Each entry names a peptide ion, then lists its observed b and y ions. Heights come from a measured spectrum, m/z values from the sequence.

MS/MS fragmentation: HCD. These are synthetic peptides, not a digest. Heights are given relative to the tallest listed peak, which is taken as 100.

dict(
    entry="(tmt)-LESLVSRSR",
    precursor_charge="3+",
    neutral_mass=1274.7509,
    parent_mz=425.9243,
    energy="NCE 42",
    ms2=[(175.119,39.0,"y1"),(209.630,2.0,"y3^2"),(253.146,5.0,"y4^2"),(262.151,24.0,"y2"),(302.680,6.0,"y5^2"),(343.254,39.0,"b1"),(359.222,5.0,"y6^2"),(402.738,20.0,"y7^2"),(418.252,3.0,"y3"),(467.259,12.0,"y8^2"),(472.297,83.0,"b2"),(505.284,11.0,"y4"),(507.811,2.0,"b7^2"),(551.327,6.0,"b8^2"),(559.329,100.0,"b3"),(604.353,7.0,"y5"),(672.413,19.0,"b4"),(717.437,2.0,"y6"),(771.481,1.0,"b5"),(804.469,4.0,"y7"),(933.511,3.0,"y8")]
)

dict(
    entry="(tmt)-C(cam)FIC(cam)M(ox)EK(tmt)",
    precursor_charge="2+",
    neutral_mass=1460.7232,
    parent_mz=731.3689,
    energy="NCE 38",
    ms2=[(376.276,58.0,"y1"),(390.201,100.0,"b1"),(505.318,28.0,"y2"),(537.269,78.0,"b2"),(650.353,60.0,"b3"),(652.354,2.0,"y3"),(810.384,29.0,"b4"),(812.384,5.0,"y4"),(925.468,2.0,"y5"),(957.419,2.0,"b5"),(1072.537,1.0,"y6"),(1086.462,2.0,"b6")]
)

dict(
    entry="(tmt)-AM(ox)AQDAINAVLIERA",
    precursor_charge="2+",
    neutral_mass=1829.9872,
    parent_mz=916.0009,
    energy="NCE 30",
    ms2=[(246.156,31.0,"y2"),(301.207,67.0,"b1"),(375.199,20.0,"y3"),(448.243,20.0,"b2"),(488.283,16.0,"y4"),(519.280,15.0,"b3"),(601.367,27.0,"y5"),(647.338,12.0,"b4"),(700.435,7.0,"y6"),(762.365,56.0,"b5"),(771.472,15.0,"y7"),(833.402,14.0,"b6"),(871.477,65.0,"b14^2"),(885.515,43.0,"y8"),(946.487,17.0,"b7"),(998.599,18.0,"y9"),(1069.636,100.0,"y10"),(1131.567,11.0,"b9"),(1184.663,26.0,"y11"),(1230.635,15.0,"b10"),(1312.722,26.0,"y12"),(1343.719,8.0,"b11"),(1383.759,28.0,"y13"),(1530.794,12.0,"y14")]
)

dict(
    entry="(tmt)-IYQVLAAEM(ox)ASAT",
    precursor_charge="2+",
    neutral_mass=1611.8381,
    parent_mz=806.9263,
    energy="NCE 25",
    ms2=[(120.066,3.0,"y1"),(191.103,4.0,"y2"),(278.135,2.0,"y3"),(343.254,8.0,"b1"),(349.172,6.0,"y4"),(496.207,6.0,"y5"),(506.318,6.0,"b2"),(625.250,3.0,"y6"),(634.376,11.0,"b3"),(696.287,2.0,"y7"),(846.529,73.0,"b5"),(917.566,100.0,"b6"),(988.603,57.0,"b7"),(1117.646,43.0,"b8"),(1264.681,12.0,"b9"),(1335.718,8.0,"b10"),(1422.750,4.0,"b11")]
)

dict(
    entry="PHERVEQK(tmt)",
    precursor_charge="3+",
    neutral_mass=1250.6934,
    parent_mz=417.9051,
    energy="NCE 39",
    ms2=[(235.119,22.0,"b2"),(260.635,4.0,"b4^2"),(366.726,11.0,"y4^2"),(376.276,21.0,"y1"),(444.777,23.0,"y5^2"),(504.334,18.0,"y2"),(509.298,90.0,"y6^2"),(577.828,100.0,"y7^2"),(633.377,9.0,"y3"),(732.445,9.0,"y4")]
)

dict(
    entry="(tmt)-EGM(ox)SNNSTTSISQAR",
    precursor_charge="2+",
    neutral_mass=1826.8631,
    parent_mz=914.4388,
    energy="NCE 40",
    ms2=[(175.119,100.0,"y1"),(246.156,21.0,"y2"),(359.213,88.0,"b1"),(374.215,17.0,"y3"),(416.234,54.0,"b2"),(461.247,33.0,"y4"),(563.270,9.0,"b3"),(574.331,21.0,"y5"),(650.302,5.0,"b4"),(661.363,36.0,"y6"),(762.410,35.0,"y7"),(764.345,6.0,"b5"),(863.458,33.0,"y8"),(878.388,9.0,"b6"),(950.490,31.0,"y9"),(1064.533,23.0,"y10"),(1178.576,57.0,"y11"),(1265.608,47.0,"y12")]
)

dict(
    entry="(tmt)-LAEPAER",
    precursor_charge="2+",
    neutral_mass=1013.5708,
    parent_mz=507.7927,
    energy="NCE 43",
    ms2=[(175.119,100.0,"y1"),(304.162,5.0,"y2"),(343.254,38.0,"b1"),(375.199,2.0,"y3"),(414.291,46.0,"b2"),(472.251,92.0,"y4"),(543.334,95.0,"b3"),(601.294,3.0,"y5"),(640.387,10.0,"b4"),(672.331,15.0,"y6"),(711.424,14.0,"b5")]
)

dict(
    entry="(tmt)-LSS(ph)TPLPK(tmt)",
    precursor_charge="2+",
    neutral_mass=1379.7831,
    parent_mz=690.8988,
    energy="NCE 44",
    ms2=[(343.254,40.0,"b1"),(376.276,25.0,"y1"),(430.286,14.0,"b2"),(473.328,100.0,"y2"),(586.413,4.0,"y3"),(683.465,13.0,"y4"),(784.513,2.0,"y5")]
)

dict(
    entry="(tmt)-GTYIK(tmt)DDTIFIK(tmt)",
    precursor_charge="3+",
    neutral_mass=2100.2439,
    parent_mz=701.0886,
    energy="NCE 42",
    ms2=[(287.192,10.0,"b1"),(376.276,100.0,"y1"),(388.239,23.0,"b2"),(489.360,38.0,"y2"),(511.326,7.0,"b5^2"),(551.303,34.0,"b3"),(568.839,27.0,"b6^2"),(626.353,82.0,"b7^2"),(636.428,47.0,"y3"),(664.387,20.0,"b4"),(676.877,29.0,"b8^2"),(733.419,16.0,"b9^2"),(749.512,9.0,"y4"),(775.982,3.0,"y9^2"),(806.953,10.0,"b10^2"),(850.560,20.0,"y5"),(863.495,4.0,"b11^2"),(908.037,4.0,"y11^2"),(965.587,10.0,"y6"),(1080.614,5.0,"y7"),(1136.672,2.0,"b6"),(1251.698,5.0,"b7"),(1352.746,2.0,"b8")]
)

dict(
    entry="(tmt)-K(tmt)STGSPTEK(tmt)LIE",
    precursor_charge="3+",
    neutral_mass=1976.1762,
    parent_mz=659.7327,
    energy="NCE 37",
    ms2=[(148.060,8.5,"y1"),(261.145,10.2,"y2"),(294.218,23.7,"b1^2"),(337.734,25.4,"b2^2"),(366.247,5.1,"y4^2"),(388.258,30.5,"b3^2"),(416.768,47.5,"b4^2"),(460.284,100.0,"b5^2"),(508.811,6.8,"b6^2"),(529.818,5.1,"y7^2"),(559.335,30.5,"b7^2"),(587.428,20.3,"b1"),(623.856,66.1,"b8^2"),(674.460,10.2,"b2"),(731.486,40.7,"y4"),(775.508,6.8,"b3"),(802.485,16.9,"b9^2"),(832.529,13.6,"b4"),(859.027,5.1,"b10^2"),(860.529,18.6,"y5"),(919.561,37.3,"b5"),(961.577,15.3,"y6"),(1058.630,33.9,"y7"),(1117.662,5.1,"b7"),(1145.661,6.8,"y8"),(1202.683,8.5,"y9"),(1246.704,11.9,"b8"),(1390.763,8.5,"y11")]
)